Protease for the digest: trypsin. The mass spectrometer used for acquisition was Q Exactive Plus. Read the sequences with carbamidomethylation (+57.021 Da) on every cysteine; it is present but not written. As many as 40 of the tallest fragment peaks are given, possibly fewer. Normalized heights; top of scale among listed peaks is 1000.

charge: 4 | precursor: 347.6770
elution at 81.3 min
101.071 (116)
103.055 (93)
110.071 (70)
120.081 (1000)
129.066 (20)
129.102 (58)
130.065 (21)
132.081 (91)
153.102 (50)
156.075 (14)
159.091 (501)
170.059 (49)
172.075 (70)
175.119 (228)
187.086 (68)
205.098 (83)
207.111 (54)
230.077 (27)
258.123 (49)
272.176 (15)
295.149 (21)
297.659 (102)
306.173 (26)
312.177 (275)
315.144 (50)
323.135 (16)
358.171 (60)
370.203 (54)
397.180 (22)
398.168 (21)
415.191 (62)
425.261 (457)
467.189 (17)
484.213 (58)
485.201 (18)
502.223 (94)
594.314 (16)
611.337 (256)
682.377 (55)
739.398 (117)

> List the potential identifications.
KNDGSFGAWLHR 99%

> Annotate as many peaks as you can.
175.119 is y1, 312.177 is y2, 425.261 is y3, 611.337 is y4, 306.173 is y4^2, 682.377 is y5, 739.398 is y6, 370.203 is y6^2, 358.171 is b3, 415.191 is b4, 502.223 is b5, 295.149 is y2-17, 594.314 is y4-17, 297.659 is y4-17^2, 397.180 is b4-18, 398.168 is b4-17, 484.213 is b5-18, 485.201 is b5-17, 101.071 is internal GA-28, 129.066 is internal GA, 205.098 is internal FG, 230.077 is internal ND, 258.123 is internal AW, 315.144 is internal GAW, 110.071 is immonium H, 120.081 is immonium F, 159.091 is immonium W